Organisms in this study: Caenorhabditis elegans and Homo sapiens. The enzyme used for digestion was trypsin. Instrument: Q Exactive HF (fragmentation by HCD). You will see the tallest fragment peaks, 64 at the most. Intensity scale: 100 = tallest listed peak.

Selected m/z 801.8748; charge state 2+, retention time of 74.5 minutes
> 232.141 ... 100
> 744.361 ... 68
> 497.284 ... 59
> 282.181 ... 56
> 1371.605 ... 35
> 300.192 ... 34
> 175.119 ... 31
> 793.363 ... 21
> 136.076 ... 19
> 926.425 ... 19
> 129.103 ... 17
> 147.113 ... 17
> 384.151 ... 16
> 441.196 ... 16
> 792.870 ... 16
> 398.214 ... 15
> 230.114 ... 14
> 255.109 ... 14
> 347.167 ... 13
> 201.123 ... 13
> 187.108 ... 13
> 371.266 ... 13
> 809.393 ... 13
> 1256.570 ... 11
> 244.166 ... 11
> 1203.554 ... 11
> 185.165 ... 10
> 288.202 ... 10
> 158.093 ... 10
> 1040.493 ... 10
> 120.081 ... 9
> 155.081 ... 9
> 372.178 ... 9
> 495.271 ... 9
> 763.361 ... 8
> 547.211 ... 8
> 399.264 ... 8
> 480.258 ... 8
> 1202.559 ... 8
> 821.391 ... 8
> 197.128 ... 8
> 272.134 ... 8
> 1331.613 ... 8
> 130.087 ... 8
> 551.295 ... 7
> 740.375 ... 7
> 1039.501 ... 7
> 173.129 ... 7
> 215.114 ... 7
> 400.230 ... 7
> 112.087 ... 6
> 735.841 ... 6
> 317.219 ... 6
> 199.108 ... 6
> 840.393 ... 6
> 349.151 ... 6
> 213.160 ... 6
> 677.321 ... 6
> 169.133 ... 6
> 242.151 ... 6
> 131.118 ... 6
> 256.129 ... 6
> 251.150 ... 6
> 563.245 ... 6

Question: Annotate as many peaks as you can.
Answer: y1 175.119, y2 232.141, y3 347.167, y5 563.245, y7 763.361, y8 926.425, y9 1039.501, y10 1202.559, y11 1331.613, y12^2+ 744.361, b2 272.134, b5 677.321, b6 840.393, b8 1040.493, b10 1256.570, b11 1371.605, y1-NH3 158.093, y2-NH3 215.114, y12-NH3^2+ 735.841, b2-NH3 255.109, b3-NH3 384.151, b4-NH3 547.211, precursor-H2O^2+ 792.870, precursor-NH3^2+ 793.363, internal-SI-CO 173.129, internal-SI 201.123, Imm-R-NH3 112.087, Imm-Y 136.076, y10 isotope 1203.554

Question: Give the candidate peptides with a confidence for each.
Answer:
- DREYIYSISEDGR, 99%